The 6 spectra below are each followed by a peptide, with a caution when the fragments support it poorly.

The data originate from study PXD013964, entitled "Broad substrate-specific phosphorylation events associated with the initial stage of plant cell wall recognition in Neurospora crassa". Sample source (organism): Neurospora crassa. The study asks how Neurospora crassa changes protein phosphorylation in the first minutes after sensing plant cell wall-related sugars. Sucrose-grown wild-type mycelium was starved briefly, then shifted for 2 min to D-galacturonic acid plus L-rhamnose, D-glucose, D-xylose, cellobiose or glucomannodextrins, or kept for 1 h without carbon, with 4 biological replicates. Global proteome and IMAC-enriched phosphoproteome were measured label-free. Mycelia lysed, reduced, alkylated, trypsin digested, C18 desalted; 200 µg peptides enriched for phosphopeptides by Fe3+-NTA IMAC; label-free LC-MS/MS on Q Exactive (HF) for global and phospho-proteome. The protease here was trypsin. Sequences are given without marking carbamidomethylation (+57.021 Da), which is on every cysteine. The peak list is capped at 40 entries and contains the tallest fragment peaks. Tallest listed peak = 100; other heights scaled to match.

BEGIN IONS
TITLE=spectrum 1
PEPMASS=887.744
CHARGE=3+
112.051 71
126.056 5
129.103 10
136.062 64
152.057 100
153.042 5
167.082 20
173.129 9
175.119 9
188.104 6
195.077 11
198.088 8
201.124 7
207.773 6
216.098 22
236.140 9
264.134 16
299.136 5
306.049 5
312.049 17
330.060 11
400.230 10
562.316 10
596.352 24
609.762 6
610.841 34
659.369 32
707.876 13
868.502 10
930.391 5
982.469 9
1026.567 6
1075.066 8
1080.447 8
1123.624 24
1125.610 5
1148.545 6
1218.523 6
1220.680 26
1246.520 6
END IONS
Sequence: NTT(ph)PGNRSTAPS(ph)PPPSAGSKPVPQR
Estimated confidence: favoured
Alternatives: NTTPGNRS(ph)TAPS(ph)PPPSAGSKPVPQR, outside chance; NTTPGNRST(ph)APS(ph)PPPSAGSKPVPQR, outside chance
The site of the modification is ambiguous.
From protein: non-specific serine/threonine protein kinase (stk-5, Q7SBJ1)
What each peak is for the first candidate: y12²⁺ = 610.841, y13²⁺ = 659.369, y12 = 1220.680, y11 = 1123.624, y5 = 596.352, b2 = 216.098, y8 = 868.502, y3 = 400.230, y11²⁺ = 562.316, y1 = 175.119, b10-H3PO4 = 982.469, b10 = 1080.447, b2-H2O = 198.088, a2 = 188.104, b12-H3PO4 = 1246.520, y10 = 1026.567, b3-H3PO4 = 299.136

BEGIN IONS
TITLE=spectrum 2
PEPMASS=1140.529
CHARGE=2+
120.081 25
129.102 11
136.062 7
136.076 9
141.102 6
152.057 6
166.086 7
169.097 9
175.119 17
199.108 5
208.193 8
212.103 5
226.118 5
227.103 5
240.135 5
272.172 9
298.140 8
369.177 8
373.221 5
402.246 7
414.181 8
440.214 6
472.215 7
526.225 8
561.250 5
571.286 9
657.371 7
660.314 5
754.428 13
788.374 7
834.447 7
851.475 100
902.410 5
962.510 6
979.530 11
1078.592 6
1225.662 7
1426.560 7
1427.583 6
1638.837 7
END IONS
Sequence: SSTGQT(ph)PMGQFVQPPPSAGGLR
Estimated confidence: uncertain
Alternatives: S(ph)STGQTPMGQFVQPPPSAGGLR, outside chance; SS(ph)TGQTPMGQFVQPPPSAGGLR, outside chance; SST(ph)GQTPMGQFVQPPPSAGGLR, outside chance
The site of the modification is ambiguous.
From protein: RNA-binding protein VTS1 (vts1, Q7RZQ3)
What each peak is for the first candidate: y9 = 851.475, Imm-F = 120.081, y1 = 175.119, y8 = 754.428, y10 = 979.530, int. PMGQ = 414.181, y16 = 1638.837, y7 = 657.371, y4 = 402.246, y12 = 1225.662, y9-NH3 = 834.447, y10-NH3 = 962.510, y11 = 1078.592, int. QP = 226.118, int. PMGQF = 561.250, int. PMGQFV = 660.314

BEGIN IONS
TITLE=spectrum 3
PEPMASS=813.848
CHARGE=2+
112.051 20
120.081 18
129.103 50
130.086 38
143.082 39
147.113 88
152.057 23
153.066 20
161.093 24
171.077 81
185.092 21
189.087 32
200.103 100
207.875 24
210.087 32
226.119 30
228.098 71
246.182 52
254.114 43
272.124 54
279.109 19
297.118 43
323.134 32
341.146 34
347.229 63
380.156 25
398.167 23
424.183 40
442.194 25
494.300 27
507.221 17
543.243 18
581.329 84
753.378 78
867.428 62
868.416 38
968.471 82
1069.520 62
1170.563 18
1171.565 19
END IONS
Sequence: TST(ph)STTTNGDSFTVK
Estimated confidence: uncertain
Alternatives: TS(ph)TSTTTNGDSFTVK, outside chance; TSTS(ph)TTTNGDSFTVK, outside chance; T(ph)STSTTTNGDSFTVK, outside chance
The site of the modification is ambiguous.
From protein: Probable pyridoxal 5'-phosphate synthase subunit pdx-1 (pdx-1, Q9C1K6)
What each peak is for the first candidate: y1 = 147.113, y5 = 581.329, y9 = 968.471, b2-H2O = 171.077, y7 = 753.378, y3 = 347.229, y10 = 1069.520, y8 = 867.428, b3-H3PO4 = 272.124, y2 = 246.182, y1-H2O = 129.103, y1-NH3 = 130.086, b2 = 189.087, y4 = 494.300, a2 = 161.093, y11 M+1 = 1171.565, Imm-F = 120.081, y11 = 1170.563

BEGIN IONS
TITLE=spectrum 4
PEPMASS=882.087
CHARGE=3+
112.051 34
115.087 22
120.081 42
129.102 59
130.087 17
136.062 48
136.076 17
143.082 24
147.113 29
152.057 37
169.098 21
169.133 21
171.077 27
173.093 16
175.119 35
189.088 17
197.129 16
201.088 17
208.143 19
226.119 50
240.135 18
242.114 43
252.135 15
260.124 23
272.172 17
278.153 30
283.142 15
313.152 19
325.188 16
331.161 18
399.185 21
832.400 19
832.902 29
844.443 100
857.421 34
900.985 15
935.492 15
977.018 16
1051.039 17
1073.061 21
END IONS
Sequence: TSAAASSTS(ph)LPTTTTTNAGSRPVAGTR
Estimated confidence: favoured
Alternatives: TSAAASS(ph)TSLPTTTTTNAGSRPVAGTR, outside chance; TSAAAS(ph)STSLPTTTTTNAGSRPVAGTR, outside chance
The site of the modification is ambiguous.
From protein: Uncharacterized protein (NCU00666, Q7SHY6)
What each peak is for the first candidate: y17²⁺ = 844.443, b3-H2O = 242.114, y1 = 175.119, b2-H2O = 171.077, b3 = 260.124, y22-H3PO4²⁺ = 1073.061, b4-H2O = 313.152, b4 = 331.161, b2 = 189.088, int. PVAG = 325.188, y18²⁺ = 900.985, y19-H3PO4²⁺ = 935.492

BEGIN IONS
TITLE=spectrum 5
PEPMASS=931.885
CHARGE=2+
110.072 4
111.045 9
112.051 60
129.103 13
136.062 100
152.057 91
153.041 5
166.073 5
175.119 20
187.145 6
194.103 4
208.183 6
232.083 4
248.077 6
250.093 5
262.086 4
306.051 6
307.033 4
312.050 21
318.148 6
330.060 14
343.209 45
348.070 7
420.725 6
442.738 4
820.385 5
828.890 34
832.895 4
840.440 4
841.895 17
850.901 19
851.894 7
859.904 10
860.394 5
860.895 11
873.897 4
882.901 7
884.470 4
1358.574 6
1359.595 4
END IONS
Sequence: GM(ox)GATSASSDGSGRTT(ph)PAR
Estimated confidence: uncertain
Alternatives: GM(ox)GATSASSDGS(ph)GRTTPAR, outside chance
The site of the modification is ambiguous.
What each peak is for the first candidate: y3 = 343.209, y1 = 175.119, precursor-H3PO4²⁺ = 882.901, y7-H2O = 820.385, y9-H3PO4²⁺ = 442.738, y9-H3PO4 = 884.470, b3 = 262.086

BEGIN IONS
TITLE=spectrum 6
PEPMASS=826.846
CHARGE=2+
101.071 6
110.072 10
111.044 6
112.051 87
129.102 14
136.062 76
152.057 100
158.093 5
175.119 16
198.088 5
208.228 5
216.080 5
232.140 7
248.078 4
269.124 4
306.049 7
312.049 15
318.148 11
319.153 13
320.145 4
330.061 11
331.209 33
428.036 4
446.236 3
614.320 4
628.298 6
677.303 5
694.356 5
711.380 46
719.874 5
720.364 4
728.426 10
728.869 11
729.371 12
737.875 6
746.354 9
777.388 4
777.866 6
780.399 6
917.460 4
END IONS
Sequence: LAQS(ph)ASHS(ph)PPADVGR
Estimated confidence: uncertain
Alternatives: LAQSAS(ph)HS(ph)PPADVGR, outside chance
The site of the modification is ambiguous.
From protein: Nitrogen catabolic enzyme regulatory protein (nit-2, P19212)
What each peak is for the first candidate: y7 = 711.380, y3 = 331.209, y1 = 175.119, Imm-H = 110.072, y2 = 232.140, y8-H3PO4 = 780.399, Imm-Q = 101.071, y7-NH3 = 694.356, y1-NH3 = 158.093, y9-H3PO4 = 917.460, y6 = 614.320, y4 = 446.236